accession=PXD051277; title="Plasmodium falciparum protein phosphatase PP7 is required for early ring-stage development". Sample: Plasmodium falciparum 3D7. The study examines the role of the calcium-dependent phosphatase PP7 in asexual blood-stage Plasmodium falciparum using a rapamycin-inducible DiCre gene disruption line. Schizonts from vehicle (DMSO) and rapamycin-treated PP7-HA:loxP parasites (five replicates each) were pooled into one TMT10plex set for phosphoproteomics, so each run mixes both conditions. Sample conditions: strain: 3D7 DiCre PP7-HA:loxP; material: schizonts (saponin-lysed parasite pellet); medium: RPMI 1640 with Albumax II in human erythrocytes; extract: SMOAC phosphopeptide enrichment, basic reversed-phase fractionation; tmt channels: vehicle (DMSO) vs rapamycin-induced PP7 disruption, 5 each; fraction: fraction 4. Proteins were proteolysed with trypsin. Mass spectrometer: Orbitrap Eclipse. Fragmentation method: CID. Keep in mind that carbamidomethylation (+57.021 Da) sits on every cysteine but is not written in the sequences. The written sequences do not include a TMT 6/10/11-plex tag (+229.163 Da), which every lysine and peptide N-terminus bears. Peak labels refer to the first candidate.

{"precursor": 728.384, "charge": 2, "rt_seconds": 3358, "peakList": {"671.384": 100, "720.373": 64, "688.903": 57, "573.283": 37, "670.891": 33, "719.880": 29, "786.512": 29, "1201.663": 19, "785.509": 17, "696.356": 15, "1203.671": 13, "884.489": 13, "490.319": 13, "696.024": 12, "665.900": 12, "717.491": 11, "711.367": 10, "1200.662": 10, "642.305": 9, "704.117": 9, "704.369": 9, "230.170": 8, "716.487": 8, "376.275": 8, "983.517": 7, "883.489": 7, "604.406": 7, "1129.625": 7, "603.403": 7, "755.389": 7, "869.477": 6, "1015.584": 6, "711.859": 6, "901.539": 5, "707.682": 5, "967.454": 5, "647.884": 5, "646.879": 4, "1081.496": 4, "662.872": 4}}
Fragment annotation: 376.275 [y1], 490.319 [y2], 603.403 [y3], 716.487 [y4], 883.489 [y5], 573.283 [b3], 785.509 [y5-98], 642.305 [b4-98], 755.389 [b5-98], 230.170 [intact tag]
Peptide call: NNDS(ph)IINK
Reliability: 0.99
PTMs: phosphorylation on S4
Chemical formula: C53[13C]8H105N14[15N]2O22P
Theoretical neutral mass: 1454.7536 Da
Matched intensity: 19%
Cleavages seen: 5 of 7
Protein's organism: Plasmodium falciparum
Residues the ladder does not order: N1-D3